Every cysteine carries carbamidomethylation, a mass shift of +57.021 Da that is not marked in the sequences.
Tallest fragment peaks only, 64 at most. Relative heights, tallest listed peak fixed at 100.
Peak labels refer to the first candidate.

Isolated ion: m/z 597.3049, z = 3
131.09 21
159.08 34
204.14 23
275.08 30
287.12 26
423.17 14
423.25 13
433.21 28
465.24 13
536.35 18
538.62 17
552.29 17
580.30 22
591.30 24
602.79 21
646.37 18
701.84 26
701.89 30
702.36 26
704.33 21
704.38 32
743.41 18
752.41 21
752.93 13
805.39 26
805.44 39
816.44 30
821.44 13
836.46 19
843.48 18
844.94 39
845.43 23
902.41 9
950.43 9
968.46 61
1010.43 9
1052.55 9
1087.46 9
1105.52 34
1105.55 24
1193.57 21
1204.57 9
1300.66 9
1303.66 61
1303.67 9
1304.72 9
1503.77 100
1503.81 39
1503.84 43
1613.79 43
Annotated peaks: 204.14 y2; 433.21 y4; 805.39 y8; 968.46 y9; 1105.52 y10; 1204.57 y11; 602.79 y11^2; 1303.67 y12; 1503.77 y14; 844.94 y16^2; 159.08 b2; 591.30 precursor-18^3
Candidate sequences:
1. TGQTVVVHYTGTLDNGK | firm
PTMs: none | Molecular formula: C77H124N22O27 | Cleavages seen: 10 of 16 | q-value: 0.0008 | Stretches of unproven order: T4-V5, T10-L13, D14-N15, G16-K17

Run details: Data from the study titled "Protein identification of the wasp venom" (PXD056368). The sample: organism: Vespa mandarinia; material: venom sac (female wasp); extract: acetone-precipitated protein, SDS-PAGE in-gel tryptic digest. Digested with trypsin. Instrument used: TripleTOF 5600+.